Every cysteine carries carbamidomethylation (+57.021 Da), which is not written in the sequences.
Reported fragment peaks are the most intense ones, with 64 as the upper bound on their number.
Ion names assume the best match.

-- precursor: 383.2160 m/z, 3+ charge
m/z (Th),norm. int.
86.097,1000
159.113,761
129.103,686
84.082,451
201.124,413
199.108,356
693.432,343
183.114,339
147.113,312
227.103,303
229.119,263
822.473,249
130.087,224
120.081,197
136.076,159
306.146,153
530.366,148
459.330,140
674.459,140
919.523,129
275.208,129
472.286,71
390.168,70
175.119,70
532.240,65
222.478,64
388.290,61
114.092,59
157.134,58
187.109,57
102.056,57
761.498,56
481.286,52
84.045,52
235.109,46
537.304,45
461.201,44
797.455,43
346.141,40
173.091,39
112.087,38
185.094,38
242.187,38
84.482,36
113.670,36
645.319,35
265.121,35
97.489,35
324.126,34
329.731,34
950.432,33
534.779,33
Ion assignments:
| m/z | ion |
|---|---|
| 147.113 | y1 +K |
| 275.208 | y2 +K |
| 388.290 | y3 +L |
| 459.330 | y4 +A |
| 530.366 | y5 +A |
| 693.432 | y6 +Y |
| 822.473 | y7 +E |
| 919.523 | y8 +P |
| 229.119 | b2 +LD |
| 129.103 | y1-H2O |
| 130.087 | y1-NH3 |
| 201.124 | a2 |
| 199.108 | PE-CO internal |
| 227.103 | PE internal |
| 235.109 | YA internal |
| 242.187 | LK internal |
| 306.146 | YAA internal |
| 390.168 | PEY internal |
| 461.201 | PEYA internal |
| 532.240 | PEYAA internal |
| 84.045 | immonium E-H2O |
| 84.082 | immonium K-NH3 |
| 86.097 | immonium L/I |
| 102.056 | immonium E |
| 136.076 | immonium Y |
Top candidate: LDPEYAALKK
Probability: 0.99
Lower-ranked matches: n/a
Mods: none | Chemical formula: C53H86N12O16 | Mass error: -2.0 ppm | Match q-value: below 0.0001 | Precursor neutral mass: 1146.626 Da | Order not fixed by the main ion series: L1-D2

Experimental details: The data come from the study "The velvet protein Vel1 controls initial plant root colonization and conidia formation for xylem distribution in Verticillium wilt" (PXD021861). Organism(s): Verticillium dahliae JR2. Proteins were digested with trypsin. Measurements were performed with Q Exactive HF as the instrument. The software merged each recognised isotope cluster into one peak at charge 1.